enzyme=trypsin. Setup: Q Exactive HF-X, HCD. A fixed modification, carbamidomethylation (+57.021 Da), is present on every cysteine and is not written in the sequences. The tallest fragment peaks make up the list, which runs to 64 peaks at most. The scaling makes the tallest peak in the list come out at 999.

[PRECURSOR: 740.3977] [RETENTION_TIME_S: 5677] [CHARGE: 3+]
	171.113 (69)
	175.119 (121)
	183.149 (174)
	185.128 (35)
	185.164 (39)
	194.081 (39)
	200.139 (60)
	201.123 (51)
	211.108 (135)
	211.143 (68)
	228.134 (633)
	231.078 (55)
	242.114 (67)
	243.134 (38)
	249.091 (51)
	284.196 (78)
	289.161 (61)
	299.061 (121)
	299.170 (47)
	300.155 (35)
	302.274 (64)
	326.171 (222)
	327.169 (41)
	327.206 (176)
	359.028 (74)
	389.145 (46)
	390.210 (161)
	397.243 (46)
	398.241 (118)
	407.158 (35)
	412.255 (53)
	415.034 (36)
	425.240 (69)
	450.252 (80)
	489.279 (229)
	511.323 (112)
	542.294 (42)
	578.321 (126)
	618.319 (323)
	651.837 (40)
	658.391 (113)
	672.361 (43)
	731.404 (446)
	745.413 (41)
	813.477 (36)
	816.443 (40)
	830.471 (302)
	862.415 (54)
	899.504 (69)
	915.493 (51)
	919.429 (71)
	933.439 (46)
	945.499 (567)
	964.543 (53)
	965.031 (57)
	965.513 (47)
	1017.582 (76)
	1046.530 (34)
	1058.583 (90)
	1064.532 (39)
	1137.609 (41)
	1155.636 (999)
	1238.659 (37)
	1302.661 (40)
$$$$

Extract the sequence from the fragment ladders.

Charge 3+ and m/z 740.3977 put the neutral mass of the precursor at 2218.171 Da.

Reading from the C-terminal end, the y series starts at water plus a proton (19.018):
y1 175.119: +156.101 = R
y2 289.161: +114.042 = N
y3 390.210: +101.049 = T
y4 489.279: +99.069 = V
y5 618.319: +129.040 = E
y6 731.404: +113.085 = L/I
y7 830.471: +99.067 = V
y8 945.499: +115.028 = D
y9 1058.583: +113.084 = L/I
y10 1155.636: +97.053 = P
y11 1302.661: +147.025 = M(+15.99)
Final y -> MH+: 916.52 = residues not identified by this step

b ladder (N-terminus first), start = proton (1.007):
b2 228.134: +227.127 = tentatively A + R, or L/I + N, or Q + V, order unknown
b3 327.206: +99.072 = V
b4 398.241: +71.035 = A
b5 511.323: +113.082 = L/I
b6 658.391: +147.068 = F

Between the cleavages of b 658.391 and y 1302.661, by the precursor mass: 259.13 = tentatively K + M, order unknown

That gives <227.127>VALF<259.13>M(ox)PLDVLEVTNR; these steps do not settle the rest. Leu and Ile weigh the same, so both are written L.

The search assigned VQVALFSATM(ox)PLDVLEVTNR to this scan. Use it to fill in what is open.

- VQ: calculated 227.127, observed 227.127
- SAT: calculated 259.117, observed 259.13
The whole peptide comes to 2218.167 Da, against 2218.171 measured.

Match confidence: firm
Interpreted peaks: {"175.119": "y1", "289.161": "y2", "390.210": "y3", "489.279": "y4", "618.319": "y5", "731.404": "y6", "830.471": "y7", "945.499": "y8", "1058.583": "y9", "1155.636": "y10", "578.321": "y10++", "1302.661": "y11", "651.837": "y11++", "228.134": "b2", "327.206": "b3", "398.241": "b4", "511.323": "b5", "658.391": "b6", "211.108": "b2-NH3", "899.504": "b9-H2O", "1046.530": "b10-H2O", "200.139": "a2", "171.113": "internal VA", "183.149": "internal PL-CO", "185.128": "internal AL", "201.123": "internal VT", "211.143": "internal PL", "231.078": "internal TM(ox)-H2O", "243.134": "internal LE", "249.091": "internal TM(ox)", "284.196": "internal VAL", "299.170": "internal QVA", "326.171": "internal PLD", "407.158": "internal SATM(ox)", "412.255": "internal QVAL", "425.240": "internal PLDV"}